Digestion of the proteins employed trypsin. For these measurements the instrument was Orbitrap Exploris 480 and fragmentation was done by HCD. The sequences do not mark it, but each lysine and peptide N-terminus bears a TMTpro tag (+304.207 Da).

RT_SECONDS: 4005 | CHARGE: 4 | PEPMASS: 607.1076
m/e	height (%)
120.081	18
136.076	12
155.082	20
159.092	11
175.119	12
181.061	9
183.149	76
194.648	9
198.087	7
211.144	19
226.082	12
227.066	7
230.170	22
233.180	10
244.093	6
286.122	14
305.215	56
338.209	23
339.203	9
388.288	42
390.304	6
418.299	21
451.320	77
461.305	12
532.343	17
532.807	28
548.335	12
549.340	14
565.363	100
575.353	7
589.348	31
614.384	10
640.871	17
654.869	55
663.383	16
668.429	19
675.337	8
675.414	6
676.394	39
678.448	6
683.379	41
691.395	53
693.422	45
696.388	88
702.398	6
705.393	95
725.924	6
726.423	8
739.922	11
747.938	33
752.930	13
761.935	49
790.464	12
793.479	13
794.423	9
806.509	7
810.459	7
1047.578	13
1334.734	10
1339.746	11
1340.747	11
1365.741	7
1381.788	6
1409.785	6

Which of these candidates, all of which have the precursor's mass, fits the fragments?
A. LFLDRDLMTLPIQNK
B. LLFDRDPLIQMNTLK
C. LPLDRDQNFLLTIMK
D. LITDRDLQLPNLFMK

LFLDRDLMTLPIQNK, candidate A. Matched b and y fragment ions: 14 for A, 5 for B, 2 for C and 3 for D.

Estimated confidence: high
Fragment ions:
  120.081 F immonium
  183.149 internal-LP-CO
  211.144 internal-LP
  305.215 intact tag
  339.203 internal-PIQ
  390.304 a1
  418.299 b1
  451.320 y1
  532.807 b6++
  548.335 y2-NH3
  565.363 b2
  589.348 b7++
  654.869 b8++
  675.414 y3-H2O
  676.394 y3-NH3
  678.448 b3
  693.422 y3
  696.388 b9-H2O++
  705.393 b9++
  752.930 b10-H2O++
  761.935 b10++
  793.479 b4
  806.509 y4
  810.459 b11++
  1047.578 b6-NH3
  1381.788 a9
  1409.785 b9